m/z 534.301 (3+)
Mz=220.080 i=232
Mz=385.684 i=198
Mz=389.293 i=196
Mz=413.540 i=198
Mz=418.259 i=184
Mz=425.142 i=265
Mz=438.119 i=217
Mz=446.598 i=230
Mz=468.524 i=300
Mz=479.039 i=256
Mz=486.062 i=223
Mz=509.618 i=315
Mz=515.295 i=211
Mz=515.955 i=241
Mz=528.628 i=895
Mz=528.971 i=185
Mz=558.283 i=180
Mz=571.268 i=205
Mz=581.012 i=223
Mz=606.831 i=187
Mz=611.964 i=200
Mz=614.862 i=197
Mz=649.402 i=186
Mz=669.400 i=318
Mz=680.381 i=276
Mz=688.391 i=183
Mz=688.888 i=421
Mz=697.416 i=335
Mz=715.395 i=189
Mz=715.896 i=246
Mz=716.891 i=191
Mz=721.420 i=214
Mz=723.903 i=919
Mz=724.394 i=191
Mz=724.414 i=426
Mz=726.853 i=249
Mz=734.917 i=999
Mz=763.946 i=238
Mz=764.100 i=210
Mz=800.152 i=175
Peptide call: GPAFLRKLFHLGMN [good]
Elemental formula: C75H117N21O16S
Calculated mass: 1599.8708 Da
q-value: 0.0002
Protein match: Sulfide:quinone oxidoreductase, mitochondrial (Sqor, Q9R112)
Position in protein: 437-450
Protein's organism: Mus musculus
Measured neutral mass: 1599.881 Da
Order not shown by the fragments: L5-F9, H10-G12
Fragment assignments:
Mz=220.080 i=232 assignment=unknown
Mz=385.684 i=198 assignment=unknown
Mz=389.293 i=196 assignment=unknown
Mz=413.540 i=198 assignment=unknown
Mz=418.259 i=184 assignment=unknown
Mz=425.142 i=265 assignment=unknown
Mz=438.119 i=217 assignment=unknown
Mz=446.598 i=230 assignment=unknown
Mz=468.524 i=300 assignment=unknown
Mz=479.039 i=256 assignment=unknown
Mz=486.062 i=223 assignment=unknown
Mz=509.618 i=315 assignment=unknown
Mz=515.295 i=211 assignment=y13 3+
Mz=515.955 i=241 assignment=unknown
Mz=528.628 i=895 assignment=prec-NH3 3+
Mz=528.971 i=185 assignment=unknown
Mz=558.283 i=180 assignment=unknown
Mz=571.268 i=205 assignment=y5
Mz=581.012 i=223 assignment=unknown
Mz=606.831 i=187 assignment=unknown
Mz=611.964 i=200 assignment=unknown
Mz=614.862 i=197 assignment=y10 2+
Mz=649.402 i=186 assignment=unknown
Mz=669.400 i=318 assignment=b12 2+
Mz=680.381 i=276 assignment=unknown
Mz=688.391 i=183 assignment=y11 2+
Mz=688.888 i=421 assignment=unknown
Mz=697.416 i=335 assignment=unknown
Mz=715.395 i=189 assignment=y12-NH3 2+
Mz=715.896 i=246 assignment=y12-NH3 2+ isotope
Mz=716.891 i=191 assignment=unknown
Mz=721.420 i=214 assignment=unknown
Mz=723.903 i=919 assignment=y12 2+
Mz=724.394 i=191 assignment=unknown
Mz=724.414 i=426 assignment=unknown
Mz=726.853 i=249 assignment=unknown
Mz=734.917 i=999 assignment=b13 2+
Mz=763.946 i=238 assignment=unknown
Mz=764.100 i=210 assignment=unknown
Mz=800.152 i=175 assignment=unknown

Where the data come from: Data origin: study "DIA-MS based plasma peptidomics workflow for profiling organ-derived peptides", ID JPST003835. The sample analysed here came from Mus musculus. Sample details: material: liver; extract: endogenous peptide extract. No enzymatic digestion preceded the measurement of these peptides. Recorded on timsTOF HT.